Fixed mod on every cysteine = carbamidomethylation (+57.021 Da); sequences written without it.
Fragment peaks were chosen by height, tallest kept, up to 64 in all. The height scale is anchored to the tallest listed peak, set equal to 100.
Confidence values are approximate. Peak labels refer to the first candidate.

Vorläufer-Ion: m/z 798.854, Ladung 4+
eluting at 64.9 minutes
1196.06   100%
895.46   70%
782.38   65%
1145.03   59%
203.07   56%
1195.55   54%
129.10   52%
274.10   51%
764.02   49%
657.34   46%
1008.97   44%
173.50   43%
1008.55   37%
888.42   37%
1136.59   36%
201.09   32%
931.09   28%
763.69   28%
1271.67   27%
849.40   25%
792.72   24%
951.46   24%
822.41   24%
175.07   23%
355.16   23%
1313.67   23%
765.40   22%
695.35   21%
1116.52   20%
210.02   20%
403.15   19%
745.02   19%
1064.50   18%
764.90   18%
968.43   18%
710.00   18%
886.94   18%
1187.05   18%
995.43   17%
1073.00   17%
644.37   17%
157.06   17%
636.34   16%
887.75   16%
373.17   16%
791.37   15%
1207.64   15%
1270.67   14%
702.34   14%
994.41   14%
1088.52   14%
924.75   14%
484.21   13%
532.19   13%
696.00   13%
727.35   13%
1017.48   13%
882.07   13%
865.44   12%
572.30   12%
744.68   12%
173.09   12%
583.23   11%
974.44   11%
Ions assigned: 175.07 (a2), 203.07 (b2), 274.10 (b3), 373.17 (int(DGVT)), 403.15 (b4), 532.19 (b5), 644.37 (y5), 657.34 (y11 2+), 744.68 (y19 3+), 745.02 (y19 3+ isotope), 763.69 (y20 3+), 764.02 (y20 3+ isotope), 764.90 (y13 2+), 765.40 (y13 2+ isotope), 822.41 (y14 2+), 849.40 (y23 3+), 886.94 (y15 2+), 887.75 (y24 3+), 951.46 (y16 2+), 1008.97 (y17 2+), 1017.48 (y8), 1064.50 (y18-NH3 2+), 1073.00 (y18 2+), 1088.52 (y9), 1116.52 (y19 2+), 1145.03 (y20 2+), 1187.05 (y21-NH3 2+), 1195.55 (y21 2+), 1196.06 (y21 2+ isotope), 1313.67 (y11)
Sequence: SDAEEDGVTGSQDEEDSKPKAEEDEILNR
Assignment confidence: very high, 99%
Mods: none | Formula: C127H202N36O60 | Explained intensity: 52% | Bonds covered: 18 of 28 | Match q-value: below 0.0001 | Source protein: Calnexin (Canx, P35564) | Position in protein: 553-581 | Species: Mus musculus

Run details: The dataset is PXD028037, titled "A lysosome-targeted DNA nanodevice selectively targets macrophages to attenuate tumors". The sample was prepared from Mus musculus. The digestion used trypsin. Data were collected with HCD fragmentation on Orbitrap Fusion Lumos.